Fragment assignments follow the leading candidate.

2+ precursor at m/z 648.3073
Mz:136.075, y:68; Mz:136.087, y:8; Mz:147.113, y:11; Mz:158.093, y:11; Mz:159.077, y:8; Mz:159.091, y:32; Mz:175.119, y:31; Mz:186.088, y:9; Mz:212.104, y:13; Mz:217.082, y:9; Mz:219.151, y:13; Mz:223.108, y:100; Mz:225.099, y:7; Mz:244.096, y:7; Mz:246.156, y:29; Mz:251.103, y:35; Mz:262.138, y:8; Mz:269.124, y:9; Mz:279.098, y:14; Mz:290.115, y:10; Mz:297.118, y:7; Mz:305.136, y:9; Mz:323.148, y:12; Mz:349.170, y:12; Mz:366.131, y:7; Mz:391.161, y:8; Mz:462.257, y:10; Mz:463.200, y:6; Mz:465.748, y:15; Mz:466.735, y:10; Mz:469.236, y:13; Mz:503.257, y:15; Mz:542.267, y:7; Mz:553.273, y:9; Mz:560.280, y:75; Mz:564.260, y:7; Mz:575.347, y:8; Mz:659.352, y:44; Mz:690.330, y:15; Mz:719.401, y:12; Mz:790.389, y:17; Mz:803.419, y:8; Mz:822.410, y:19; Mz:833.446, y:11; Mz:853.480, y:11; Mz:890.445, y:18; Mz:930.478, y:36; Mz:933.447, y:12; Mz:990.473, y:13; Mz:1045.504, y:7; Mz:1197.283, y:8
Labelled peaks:
147.113: y1 +K
262.138: y2 +D
349.170: y3 +S
462.257: y4 +I
575.347: y5 +I
719.401: y7 +GS
833.446: y8 +N
930.478: y9 +P
465.748: y9 2+
1045.504: y10 +D
251.103: b2 +SY
366.131: b3 +D
223.108: a2
269.124: internal PNG
136.075: immonium Y
Possible peptides:
1) SYDPNGSIISDK, probability 99%
Mass error: -3.1 ppm; Precursor neutral mass: 1294.600 Da; Cleavage: one end was not made by the enzyme; Residues the ladder does not order: S1-Y2, G6-S7

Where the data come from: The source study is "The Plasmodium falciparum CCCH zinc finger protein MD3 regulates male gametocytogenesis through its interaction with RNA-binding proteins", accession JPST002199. Sample conditions: organism: Plasmodium falciparum. Enzyme used for proteolysis: trypsin. Precursors were fragmented using HCD.